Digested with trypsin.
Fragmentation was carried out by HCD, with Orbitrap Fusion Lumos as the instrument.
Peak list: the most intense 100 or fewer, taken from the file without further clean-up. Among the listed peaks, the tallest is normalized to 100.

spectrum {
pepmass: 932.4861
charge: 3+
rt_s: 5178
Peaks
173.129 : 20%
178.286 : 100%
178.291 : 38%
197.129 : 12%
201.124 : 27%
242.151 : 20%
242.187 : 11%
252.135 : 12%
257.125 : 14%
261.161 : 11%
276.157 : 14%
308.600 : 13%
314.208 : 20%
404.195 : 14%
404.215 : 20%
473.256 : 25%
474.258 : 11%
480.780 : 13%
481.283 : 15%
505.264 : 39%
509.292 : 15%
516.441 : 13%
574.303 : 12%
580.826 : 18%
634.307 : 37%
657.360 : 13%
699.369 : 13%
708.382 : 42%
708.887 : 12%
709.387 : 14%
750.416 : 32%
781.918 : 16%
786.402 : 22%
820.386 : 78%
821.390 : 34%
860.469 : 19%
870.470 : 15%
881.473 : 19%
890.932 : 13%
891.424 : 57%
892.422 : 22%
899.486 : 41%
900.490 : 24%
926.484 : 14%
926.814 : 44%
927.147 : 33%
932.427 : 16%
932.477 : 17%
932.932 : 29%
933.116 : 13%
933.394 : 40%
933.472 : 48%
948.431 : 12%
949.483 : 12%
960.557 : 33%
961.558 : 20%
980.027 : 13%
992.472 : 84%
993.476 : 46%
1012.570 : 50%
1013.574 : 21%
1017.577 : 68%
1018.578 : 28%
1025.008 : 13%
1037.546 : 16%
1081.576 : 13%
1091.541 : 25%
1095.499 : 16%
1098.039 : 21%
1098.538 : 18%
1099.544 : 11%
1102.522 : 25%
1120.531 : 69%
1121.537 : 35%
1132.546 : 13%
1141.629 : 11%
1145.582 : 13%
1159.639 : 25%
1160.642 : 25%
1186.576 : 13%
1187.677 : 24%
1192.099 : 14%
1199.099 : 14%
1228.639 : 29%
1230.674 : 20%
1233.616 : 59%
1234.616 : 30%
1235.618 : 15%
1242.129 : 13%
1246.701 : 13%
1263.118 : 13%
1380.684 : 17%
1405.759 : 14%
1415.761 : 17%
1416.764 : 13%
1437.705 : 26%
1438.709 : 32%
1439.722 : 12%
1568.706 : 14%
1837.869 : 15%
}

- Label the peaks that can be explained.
  y2 (276.157), y3 (404.215), y4 (505.264), y5 (634.307), y6 (820.386), y7 (891.424), y8 (992.472), y9 (1120.531), y10 (1233.616), y11 (1380.684), y12 (1437.705), b2 (201.124), b3 (314.208), b6 (657.360), b7 (786.402), b8 (899.486), b9 (1012.570), b10 (1159.639), b11 (1230.674), b13 (1415.761), y9-H2O (1102.522), b8-H2O (881.473), b10-H2O (1141.629), a2 (173.129), precursor-H2O 3+ (926.484), precursor-NH3 3+ (926.814), precursor 3+ (932.477), int IQ (242.151), int QQ (257.125), int LF (261.161), int FAQG (404.195), y6 iso1 (821.390), y7 iso1 (892.422), b8 iso1 (900.490), precursor-NH3 3+ iso1 (927.147), y8 iso1 (993.476), b9 iso1 (1013.574), y9 iso1 (1121.537), b10 iso1 (1160.642), y10 iso1 (1234.616), y10 iso2 (1235.618), b13 iso1 (1416.764), y12 iso1 (1438.709), y12 iso2 (1439.722)

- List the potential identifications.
  1. SLIQQSEILFAQGFLQTAWETQEK [0.99]

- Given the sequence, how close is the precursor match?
  Error +6.7 ppm vs. calculated m/z 932.4799.

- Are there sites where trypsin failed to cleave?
  None.